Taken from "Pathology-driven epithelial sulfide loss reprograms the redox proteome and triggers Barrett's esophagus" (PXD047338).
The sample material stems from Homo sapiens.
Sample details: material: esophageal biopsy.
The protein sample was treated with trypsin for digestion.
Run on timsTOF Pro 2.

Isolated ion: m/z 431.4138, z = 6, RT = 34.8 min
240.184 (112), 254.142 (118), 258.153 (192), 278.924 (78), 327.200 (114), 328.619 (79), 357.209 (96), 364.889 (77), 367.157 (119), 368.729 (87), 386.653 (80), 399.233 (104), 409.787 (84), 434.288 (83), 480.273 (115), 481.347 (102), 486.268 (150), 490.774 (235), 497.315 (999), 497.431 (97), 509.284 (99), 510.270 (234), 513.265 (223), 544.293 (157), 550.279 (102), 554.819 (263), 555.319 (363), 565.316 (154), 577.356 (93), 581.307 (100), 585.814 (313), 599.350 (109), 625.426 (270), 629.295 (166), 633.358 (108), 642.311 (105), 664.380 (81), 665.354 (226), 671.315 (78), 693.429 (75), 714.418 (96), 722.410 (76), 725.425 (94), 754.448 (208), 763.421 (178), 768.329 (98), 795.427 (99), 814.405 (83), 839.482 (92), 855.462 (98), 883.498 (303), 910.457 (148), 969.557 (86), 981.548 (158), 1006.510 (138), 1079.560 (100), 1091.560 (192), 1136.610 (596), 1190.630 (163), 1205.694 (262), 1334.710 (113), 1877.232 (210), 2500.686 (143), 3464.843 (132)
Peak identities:
- 497.32: y(4)
- 883.50: y(7)
- 625.43: y(5)
- 490.77: y(8)++
- 513.27: internal-PATDK
- 754.45: b(7)
- 368.73: y(6)-H2O++
Proposed sequence: LKPATDKDGKPLLPEPEEKPKPR (0.60)